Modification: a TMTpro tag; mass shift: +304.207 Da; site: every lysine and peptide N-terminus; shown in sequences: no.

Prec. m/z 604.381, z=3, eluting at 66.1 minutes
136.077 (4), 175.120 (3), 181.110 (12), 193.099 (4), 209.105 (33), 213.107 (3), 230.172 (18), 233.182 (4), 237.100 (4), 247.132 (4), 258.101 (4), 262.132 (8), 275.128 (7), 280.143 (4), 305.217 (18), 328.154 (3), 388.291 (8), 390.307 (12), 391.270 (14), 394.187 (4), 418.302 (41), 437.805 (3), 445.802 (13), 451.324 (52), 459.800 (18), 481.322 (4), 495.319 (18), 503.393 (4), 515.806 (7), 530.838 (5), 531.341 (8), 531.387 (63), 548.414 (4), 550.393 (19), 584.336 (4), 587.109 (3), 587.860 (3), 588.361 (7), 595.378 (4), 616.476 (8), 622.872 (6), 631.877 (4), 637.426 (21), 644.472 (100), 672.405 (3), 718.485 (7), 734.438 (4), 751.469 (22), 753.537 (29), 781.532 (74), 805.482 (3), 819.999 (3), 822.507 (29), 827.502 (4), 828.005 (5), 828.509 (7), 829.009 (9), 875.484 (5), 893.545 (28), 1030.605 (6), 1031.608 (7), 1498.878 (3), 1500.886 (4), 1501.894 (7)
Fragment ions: 451.324 y1 +K; 550.393 y2 +V; 637.426 y3 +S; 751.469 y4 +N; 822.507 y5 +A; 893.545 y6 +A; 1030.605 y7 +H; 515.806 y7^2; 584.336 y8^2 +H; 418.302 b1 +I; 531.387 b2 +L; 644.472 b3 +L; 781.532 b4 +H; 391.270 b4^2; 459.800 b5^2 +H; 495.319 b6^2 +A; 530.838 b7^2 +A; 587.860 b8^2 +N; 734.438 y4-NH3; 805.482 y5-NH3; 631.877 y9-H2O^2; 390.307 a1; 503.393 a2; 616.476 a3; 753.537 a4; 181.110 int. HA-CO; 209.105 int. HA; 247.132 int. HH-CO; 275.128 int. HH; 280.143 int. HAA; 394.187 int. HAAN; 305.217 tag ion; 1031.608 y7 M+1
Possible identities:
1) ILLHHAANSVK, near certain
Theoretical neutral mass: 1810.1074 Da
Matched intensity: 80%
Bond coverage: 10 of 10
From protein: Succinate-semialdehyde dehydrogenase, mitochondrial (Aldh5a1, Q8BWF0)
Organism: Mus musculus
Order taken from the database: none

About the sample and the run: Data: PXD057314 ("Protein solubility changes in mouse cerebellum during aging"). In terms of species, the sample is from Mus musculus. Conditions of this sample: run type: fraction series; material: cerebellum; fraction: 42. The sample was digested using trypsin. Precursors were fragmented using HCD; instrument: Orbitrap Exploris 480.